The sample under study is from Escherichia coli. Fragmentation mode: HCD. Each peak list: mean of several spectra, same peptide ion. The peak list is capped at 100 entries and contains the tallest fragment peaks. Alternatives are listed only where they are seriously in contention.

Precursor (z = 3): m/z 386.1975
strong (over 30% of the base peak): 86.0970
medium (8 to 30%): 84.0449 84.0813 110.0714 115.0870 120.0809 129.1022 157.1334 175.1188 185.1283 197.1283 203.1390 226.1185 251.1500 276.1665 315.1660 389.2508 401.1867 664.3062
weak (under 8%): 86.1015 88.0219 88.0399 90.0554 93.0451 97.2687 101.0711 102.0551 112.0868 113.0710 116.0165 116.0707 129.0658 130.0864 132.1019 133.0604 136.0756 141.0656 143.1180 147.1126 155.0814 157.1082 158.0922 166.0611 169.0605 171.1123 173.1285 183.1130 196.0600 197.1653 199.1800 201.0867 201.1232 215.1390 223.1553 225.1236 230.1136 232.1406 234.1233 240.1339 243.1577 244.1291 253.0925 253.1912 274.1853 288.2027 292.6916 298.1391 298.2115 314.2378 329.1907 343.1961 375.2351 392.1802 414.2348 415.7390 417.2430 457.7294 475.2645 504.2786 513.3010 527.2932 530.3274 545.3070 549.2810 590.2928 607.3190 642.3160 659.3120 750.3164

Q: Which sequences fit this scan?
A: ELLHDC(cam)LTR - 99%

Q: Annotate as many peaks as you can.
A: 84.0449 -> imm(E-18); 86.0970 -> imm(L/I); 88.0399 -> imm(D); 102.0551 -> a(1); 110.0714 -> imm(H); 112.0868 -> imm(R-17); 157.1082 -> y(1)-18; 158.0922 -> y(1)-17; 175.1188 -> y(1); 215.1390 -> a(2); 225.1236 -> b(2)-18; 276.1665 -> y(2); 389.2508 -> y(3); 392.1802 -> y(6)-18(2+); 401.1867 -> y(6)(2+); 457.7294 -> y(7)(2+); 475.2645 -> b(4)-18; 549.2810 -> y(4); 590.2928 -> b(5)-18; 664.3062 -> y(5); 750.3164 -> b(6)-18

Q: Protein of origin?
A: 2-C-methyl-D-erythritol 4-phosphate cytidylyltransferase (ispD, Q46893), residues 172 to 180.

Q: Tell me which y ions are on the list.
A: y1, y2, y3, y4, y5, y6 and y7.